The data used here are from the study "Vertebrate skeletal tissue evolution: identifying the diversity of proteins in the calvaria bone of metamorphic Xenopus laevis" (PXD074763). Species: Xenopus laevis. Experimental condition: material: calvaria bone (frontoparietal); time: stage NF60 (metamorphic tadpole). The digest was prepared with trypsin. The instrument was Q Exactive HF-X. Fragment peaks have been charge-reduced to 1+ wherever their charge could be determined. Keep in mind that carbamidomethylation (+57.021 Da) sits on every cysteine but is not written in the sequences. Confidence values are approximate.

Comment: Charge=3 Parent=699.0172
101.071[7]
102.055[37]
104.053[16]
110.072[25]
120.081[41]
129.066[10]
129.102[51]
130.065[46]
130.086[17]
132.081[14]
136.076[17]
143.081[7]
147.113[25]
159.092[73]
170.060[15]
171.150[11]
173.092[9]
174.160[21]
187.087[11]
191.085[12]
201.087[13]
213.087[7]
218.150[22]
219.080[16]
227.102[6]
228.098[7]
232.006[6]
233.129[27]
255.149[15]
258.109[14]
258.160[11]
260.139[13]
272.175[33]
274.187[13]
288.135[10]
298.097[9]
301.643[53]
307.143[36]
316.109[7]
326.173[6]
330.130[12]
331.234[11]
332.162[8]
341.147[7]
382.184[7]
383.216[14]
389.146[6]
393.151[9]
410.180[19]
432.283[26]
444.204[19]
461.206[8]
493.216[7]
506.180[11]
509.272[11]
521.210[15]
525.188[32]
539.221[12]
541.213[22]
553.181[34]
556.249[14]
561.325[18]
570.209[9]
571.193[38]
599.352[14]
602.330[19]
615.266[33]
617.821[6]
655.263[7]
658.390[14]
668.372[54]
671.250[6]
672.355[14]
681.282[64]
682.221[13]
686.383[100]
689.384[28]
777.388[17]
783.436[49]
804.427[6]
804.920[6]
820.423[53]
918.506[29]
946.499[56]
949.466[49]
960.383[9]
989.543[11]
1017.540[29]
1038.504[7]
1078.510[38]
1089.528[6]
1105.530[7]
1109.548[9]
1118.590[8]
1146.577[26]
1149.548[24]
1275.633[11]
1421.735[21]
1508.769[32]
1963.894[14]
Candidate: LRESLSPYAEEMQETLAK
Estimated confidence: 99%
Alternative assignments: none in contention
Modifications: none
Theoretical neutral mass: 2094.0303 Da
Precursor mass error: -0.3 ppm
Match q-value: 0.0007
Residues whose order the peaks leave open: L1-L5
Peak annotations:
686.383  b6
946.499  b8
668.372  b6-H2O
820.423  y7
129.102  y1-H2O
783.436  b7
949.466  y8
1078.510  y9
102.055  imm E
918.506  a8
1017.540  b9
689.384  y6
1146.577  b10
432.283  y4
147.113  y1
1149.548  y10
218.150  y2
561.325  y5
136.076  imm Y
130.086  y1-NH3
104.053  imm M
672.355  y6-NH3
383.216  b7-H2O++
599.352  b5
658.390  a6
330.130  int. AEE
331.234  y3
1275.633  b11
509.272  b9++
989.543  a9
1118.590  a10
332.162  int. PYA
461.206  int. PYAE
101.071  imm Q
389.146  int. EMQ